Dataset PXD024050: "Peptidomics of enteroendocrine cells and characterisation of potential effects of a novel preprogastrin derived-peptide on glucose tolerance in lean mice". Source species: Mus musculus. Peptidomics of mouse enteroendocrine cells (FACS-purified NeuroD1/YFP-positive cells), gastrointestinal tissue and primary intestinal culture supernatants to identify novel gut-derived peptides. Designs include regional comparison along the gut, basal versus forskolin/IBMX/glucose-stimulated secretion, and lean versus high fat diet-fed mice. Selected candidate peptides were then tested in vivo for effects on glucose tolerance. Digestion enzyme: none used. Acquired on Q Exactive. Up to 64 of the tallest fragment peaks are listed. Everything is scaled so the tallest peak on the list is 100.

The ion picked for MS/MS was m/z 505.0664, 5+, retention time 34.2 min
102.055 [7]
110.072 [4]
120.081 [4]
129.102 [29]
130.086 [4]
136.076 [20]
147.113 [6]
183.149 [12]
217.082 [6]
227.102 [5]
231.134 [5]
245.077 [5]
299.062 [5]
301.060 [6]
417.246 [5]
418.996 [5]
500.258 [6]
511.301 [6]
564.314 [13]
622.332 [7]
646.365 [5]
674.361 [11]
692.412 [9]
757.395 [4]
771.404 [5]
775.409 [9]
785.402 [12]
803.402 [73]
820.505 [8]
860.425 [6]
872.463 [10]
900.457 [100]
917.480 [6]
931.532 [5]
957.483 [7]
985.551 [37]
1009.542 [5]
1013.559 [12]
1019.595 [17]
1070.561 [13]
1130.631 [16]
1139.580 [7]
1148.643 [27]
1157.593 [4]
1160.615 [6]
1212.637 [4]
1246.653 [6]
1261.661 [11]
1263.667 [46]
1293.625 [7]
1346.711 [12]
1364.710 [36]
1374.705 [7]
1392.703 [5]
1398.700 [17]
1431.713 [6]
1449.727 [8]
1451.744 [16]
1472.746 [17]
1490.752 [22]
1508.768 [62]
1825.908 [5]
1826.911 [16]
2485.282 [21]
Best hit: RKPEYEPIGSTDEAQKKFGNVK (99%)
Mods: none | Chemical formula: C111H177N31O36 | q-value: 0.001 | Protein's organism: Mus musculus | Order not shown by the fragments: R1-E4, A14-Q15, G19-V21
Annotated peaks: 102.055 is Imm-E; 120.081 is Imm-F; 129.102 is y1-H2O; 130.086 is y1-NH3; 136.076 is Imm-Y; 147.113 is y1; 217.082 is TD internal; 227.102 is PE internal; 245.077 is DE internal; 417.246 is y4; 511.301 is b4; 564.314 is y5; 646.365 is a5; 674.361 is b5; 692.412 is y6; 775.409 is a6; 785.402 is b6-H2O; 803.402 is b6; 820.505 is y7; 872.463 is a7; 900.457 is b7; 931.532 is y8-NH3; 1019.595 is y9; 1070.561 is b9; 1130.631 is y10-H2O; 1139.580 is b10-H2O; 1148.643 is y10; 1157.593 is b10; 1246.653 is y11-NH3; 1263.667 is y11; 1346.711 is y12-H2O; 1364.710 is y12; 1451.744 is y13; 1490.752 is y14-H2O; 1508.768 is y14